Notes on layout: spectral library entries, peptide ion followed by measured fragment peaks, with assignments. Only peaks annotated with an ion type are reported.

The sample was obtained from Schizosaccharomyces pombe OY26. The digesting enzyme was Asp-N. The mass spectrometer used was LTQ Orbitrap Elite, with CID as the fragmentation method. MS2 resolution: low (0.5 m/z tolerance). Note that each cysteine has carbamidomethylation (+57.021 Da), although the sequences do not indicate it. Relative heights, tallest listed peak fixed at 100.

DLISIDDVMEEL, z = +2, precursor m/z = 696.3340
1. [411.22, 18] (b4-18)
2. [521.06, 30] (y4)
3. [524.22, 38] (b5-18)
4. [542.42, 26] (b5)
5. [850.39, 100] (y7)
6. [853.53, 26] (b8-18)
7. [871.46, 33] (b8)
8. [872.28, 18] (b8+i)
9. [1002.41, 31] (b9)
10. [1050.40, 79] (y9)
11. [1131.36, 47] (b10)
12. [1260.57, 56] (b11)
Confidence: 0.99

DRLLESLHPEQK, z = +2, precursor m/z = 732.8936
1. [501.28, 63] (y4)
2. [502.28, 11] (y4+i)
3. [596.05, 15] (b10(2+))
4. [627.37, 18] (b5)
5. [628.30, 9] (b5+i)
6. [675.60, 43] (y11(2+))
7. [799.50, 8] (a7)
8. [827.49, 22] (b7)
9. [828.55, 11] (b7+i)
10. [838.55, 14] (y7)
11. [936.56, 18] (a8)
12. [964.53, 100] (b8)
13. [965.52, 51] (b8+i)
14. [1190.66, 14] (b10)
Confidence: 0.99

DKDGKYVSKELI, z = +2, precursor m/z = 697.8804
1. [226.05, 22] (b2-18)
2. [244.04, 14] (b2)
3. [359.10, 29] (b3)
4. [502.23, 12] (y4)
5. [518.89, 13] (y9(2+))
6. [576.50, 60] (y10(2+))
7. [589.31, 24] (y5)
8. [631.51, 24] (y11-18(2+))
9. [632.49, 100] (b11(2+))
10. [640.80, 82] (y11(2+))
11. [806.36, 22] (b7)
12. [851.43, 20] (y7)
13. [1021.52, 23] (b9)
14. [1036.58, 44] (y9)
15. [1037.65, 18] (y9+i)
16. [1133.61, 10] (y10-18)
17. [1151.59, 49] (y10)
18. [1152.65, 21] (y10+i)
Confidence: 0.99

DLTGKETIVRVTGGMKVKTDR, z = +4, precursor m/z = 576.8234
1. [201.20, 14] (a2)
2. [519.22, 32] (y4)
3. [547.22, 24] (y10(2+))
4. [596.17, 14] (b17(3+) or y11(2+))
5. [597.50, 33] (y16(3+))
6. [618.38, 23] (y5)
7. [644.47, 23] (b6)
8. [693.03, 100] (y19(3+))
9. [895.62, 15] (y16(2+))
Confidence: 0.99